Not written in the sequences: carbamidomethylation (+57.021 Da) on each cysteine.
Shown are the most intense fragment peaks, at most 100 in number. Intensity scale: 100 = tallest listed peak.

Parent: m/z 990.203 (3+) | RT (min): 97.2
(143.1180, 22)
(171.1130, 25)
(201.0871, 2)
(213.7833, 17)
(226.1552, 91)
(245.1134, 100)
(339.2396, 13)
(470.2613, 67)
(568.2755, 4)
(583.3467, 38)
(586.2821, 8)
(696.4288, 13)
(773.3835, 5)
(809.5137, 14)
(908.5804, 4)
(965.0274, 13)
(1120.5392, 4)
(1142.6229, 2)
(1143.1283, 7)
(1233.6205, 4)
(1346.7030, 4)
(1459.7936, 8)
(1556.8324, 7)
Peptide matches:
1) VAEGTQVLELPFKGDDITM[Oxidation]VLILPKPE, probability 0.85
Modified residues: oxidation on M19
Marked peaks:
143.1180	a2
171.1130	b2
201.0871	AE internal
226.1552	PK internal
245.1134	y2
339.2396	LPK internal
470.2613	y4
568.2755	b6-H2O
583.3467	y5
586.2821	b6
696.4288	y6
809.5137	y7
908.5804	y8
965.0274	y17(2+)
1142.6229	y20(2+)
1556.8324	y14

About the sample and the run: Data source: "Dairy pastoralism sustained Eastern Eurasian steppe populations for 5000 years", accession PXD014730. Sample conditions: organism: Homo sapiens (ancient); material: dental calculus; extract: demineralized, SP3 protein extraction. Proteins were digested with trypsin. Mass spectrometer: Q Exactive.